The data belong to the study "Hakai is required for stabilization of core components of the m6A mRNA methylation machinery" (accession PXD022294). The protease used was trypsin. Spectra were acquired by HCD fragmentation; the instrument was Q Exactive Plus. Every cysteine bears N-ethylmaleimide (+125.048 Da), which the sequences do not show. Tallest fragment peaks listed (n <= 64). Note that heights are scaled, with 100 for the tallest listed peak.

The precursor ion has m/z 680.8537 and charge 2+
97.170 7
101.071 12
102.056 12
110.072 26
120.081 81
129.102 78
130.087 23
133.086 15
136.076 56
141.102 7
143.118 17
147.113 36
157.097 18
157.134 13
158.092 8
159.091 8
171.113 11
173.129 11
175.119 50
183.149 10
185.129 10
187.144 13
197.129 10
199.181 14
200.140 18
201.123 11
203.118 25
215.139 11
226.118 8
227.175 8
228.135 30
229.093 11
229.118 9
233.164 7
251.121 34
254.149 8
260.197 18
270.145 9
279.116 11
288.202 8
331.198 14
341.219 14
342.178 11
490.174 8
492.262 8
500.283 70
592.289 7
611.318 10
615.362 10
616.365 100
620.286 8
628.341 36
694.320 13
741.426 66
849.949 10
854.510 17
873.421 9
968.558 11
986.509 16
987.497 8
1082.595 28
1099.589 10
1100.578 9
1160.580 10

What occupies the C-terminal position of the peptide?
Residue: arginine (R).

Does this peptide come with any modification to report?
Negative.

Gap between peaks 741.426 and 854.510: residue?
Difference 113.084, in line with leucine or isoleucine (L/I) (residue mass 113.084).

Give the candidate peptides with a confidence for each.
FMNNLLQPLDR
Probability: 0.99

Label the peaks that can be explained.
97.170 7 n/a
101.071 12 imm Q
102.056 12 n/a
110.072 26 n/a
120.081 81 imm F
129.102 78 n/a
130.087 23 n/a
133.086 15 n/a
136.076 56 n/a
141.102 7 n/a
143.118 17 n/a
147.113 36 n/a
157.097 18 n/a
157.134 13 n/a
158.092 8 y1-NH3
159.091 8 n/a
171.113 11 n/a
173.129 11 n/a
175.119 50 y1
183.149 10 n/a
185.129 10 n/a
187.144 13 n/a
197.129 10 n/a
199.181 14 n/a
200.140 18 n/a
201.123 11 n/a
203.118 25 n/a
215.139 11 n/a
226.118 8 n/a
227.175 8 n/a
228.135 30 n/a
229.093 11 n/a
229.118 9 n/a
233.164 7 n/a
251.121 34 a2
254.149 8 n/a
260.197 18 n/a
270.145 9 n/a
279.116 11 b2
288.202 8 n/a
331.198 14 n/a
341.219 14 internal-NLL
342.178 11 internal-NNL
490.174 8 b4-NH3
492.262 8 n/a
500.283 70 y4
592.289 7 a5
611.318 10 y5-NH3
615.362 10 n/a
616.365 100 n/a
620.286 8 b5
628.341 36 y5
694.320 13 n/a
741.426 66 y6
849.949 10 n/a
854.510 17 y7
873.421 9 n/a
968.558 11 y8
986.509 16 n/a
987.497 8 n/a
1082.595 28 y9
1099.589 10 n/a
1100.578 9 n/a
1160.580 10 n/a

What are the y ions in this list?
y1, y4, y5, y6, y7, y8 and y9.

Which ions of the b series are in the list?
b2 and b5.

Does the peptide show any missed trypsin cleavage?
There are none.